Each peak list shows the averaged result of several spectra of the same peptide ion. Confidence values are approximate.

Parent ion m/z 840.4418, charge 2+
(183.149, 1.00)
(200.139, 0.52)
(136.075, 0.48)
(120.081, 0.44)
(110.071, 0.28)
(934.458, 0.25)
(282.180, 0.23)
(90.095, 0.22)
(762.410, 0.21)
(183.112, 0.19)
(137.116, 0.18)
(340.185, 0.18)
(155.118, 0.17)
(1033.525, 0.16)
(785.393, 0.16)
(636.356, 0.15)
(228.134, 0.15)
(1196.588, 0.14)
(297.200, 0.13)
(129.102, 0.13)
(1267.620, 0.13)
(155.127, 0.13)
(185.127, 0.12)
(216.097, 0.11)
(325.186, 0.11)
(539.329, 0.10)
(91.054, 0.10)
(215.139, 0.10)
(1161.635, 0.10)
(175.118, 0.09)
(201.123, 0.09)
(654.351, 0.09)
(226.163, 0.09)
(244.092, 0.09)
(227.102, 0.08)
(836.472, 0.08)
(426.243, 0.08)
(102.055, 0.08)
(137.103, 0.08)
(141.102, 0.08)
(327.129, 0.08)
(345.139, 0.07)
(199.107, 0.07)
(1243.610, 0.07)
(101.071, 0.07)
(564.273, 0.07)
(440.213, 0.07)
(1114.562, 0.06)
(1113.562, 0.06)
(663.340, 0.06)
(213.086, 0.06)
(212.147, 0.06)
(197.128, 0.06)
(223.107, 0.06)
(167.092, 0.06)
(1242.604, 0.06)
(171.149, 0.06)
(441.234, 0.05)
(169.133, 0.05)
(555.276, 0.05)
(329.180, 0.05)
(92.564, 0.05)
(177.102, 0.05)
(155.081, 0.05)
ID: NLPIETNIMDLEAAK[+8.0142] [secure]
Elemental formula: C66[13C]6H122N16[15N]2O25S | Calculated mass: 1678.8691 Da | Matched intensity: 29% | Cleavages seen: 11 of 14 | From protein: Alanine--tRNA ligase (alaS, P00957) | Residues: 623-637
What each peak is: 102.055 (imm. E) | 137.116 (y(1)-H2O) | 155.127 (y(1)) | 200.139 (a(2)) | 226.163 (y(2)) | 228.134 (b(2)) | 297.200 (y(3)) | 325.186 (b(3)) | 327.129 (int(ETN-H2O)) | 329.180 (int(TNI)) | 340.185 (int(PIE)) | 345.139 (int(ETN)) | 426.243 (y(4)) | 441.234 (int(PIET)) | 539.329 (y(5)) | 555.276 (int(PIETN)) | 654.351 (y(6)) | 785.393 (y(7)) | 1113.562 (y(10)) | 1114.562 (y(10) M+1) | 1242.604 (y(11)) | 1243.610 (y(11) M+1)

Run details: The analysed material came from Escherichia coli. Fragmentation mode: HCD.